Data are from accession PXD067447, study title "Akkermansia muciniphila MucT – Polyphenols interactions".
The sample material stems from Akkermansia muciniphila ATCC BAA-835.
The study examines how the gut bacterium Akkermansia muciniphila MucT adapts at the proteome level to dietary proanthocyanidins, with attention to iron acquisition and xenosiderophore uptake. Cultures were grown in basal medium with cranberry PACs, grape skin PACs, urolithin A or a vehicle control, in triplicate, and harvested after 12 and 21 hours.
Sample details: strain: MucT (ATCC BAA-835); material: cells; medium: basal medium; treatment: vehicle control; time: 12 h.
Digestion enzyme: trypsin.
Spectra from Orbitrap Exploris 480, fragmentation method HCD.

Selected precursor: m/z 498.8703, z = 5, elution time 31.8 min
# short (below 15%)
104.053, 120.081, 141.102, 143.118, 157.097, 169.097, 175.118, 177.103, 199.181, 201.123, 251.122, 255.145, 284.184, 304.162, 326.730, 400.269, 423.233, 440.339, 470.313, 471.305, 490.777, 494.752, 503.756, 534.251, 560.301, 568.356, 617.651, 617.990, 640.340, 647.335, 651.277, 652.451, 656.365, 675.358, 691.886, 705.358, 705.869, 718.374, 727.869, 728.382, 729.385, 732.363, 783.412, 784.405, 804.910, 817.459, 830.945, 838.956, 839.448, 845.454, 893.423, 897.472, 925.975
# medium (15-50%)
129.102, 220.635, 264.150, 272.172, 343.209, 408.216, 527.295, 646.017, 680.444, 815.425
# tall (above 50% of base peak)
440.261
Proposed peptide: KMFEDNKLLGNFKLDGISPAPR
P(correct): 0.99
Alternative assignments: none
Modifications: none
Bond coverage: 12 of 21
Taxon: Akkermansia muciniphila
Residues the ladder does not order: K1-D5, N6-K7, G10-K13, L14-D15
Peak assignments: [(104.053, "imm M"), (120.081, "imm F"), (141.102, "PA-28 internal"), (169.097, "PA internal"), (175.118, "y1"), (220.635, "y4(2+)"), (255.145, "y2-17"), (264.150, "y5(2+)"), (272.172, "y2"), (343.209, "y3"), (423.233, "y4-17"), (440.261, "y4"), (494.752, "b8-18(2+)"), (503.756, "b8(2+)"), (527.295, "y5"), (560.301, "b9(2+)"), (617.651, "b16(3+)"), (617.990, "b16(3+) M+1"), (651.277, "b5"), (783.412, "b13(2+)"), (830.945, "b14-18(2+)"), (893.423, "b7"), (897.472, "b15(2+)"), (925.975, "b16(2+)")]
Probably mixed in: SIRLPIPALTEER/3 at m/z 498.96, with b2 201.123, y2 304.162, y4 534.251, y5 647.335, b6 680.444, y6 718.374, y7 815.425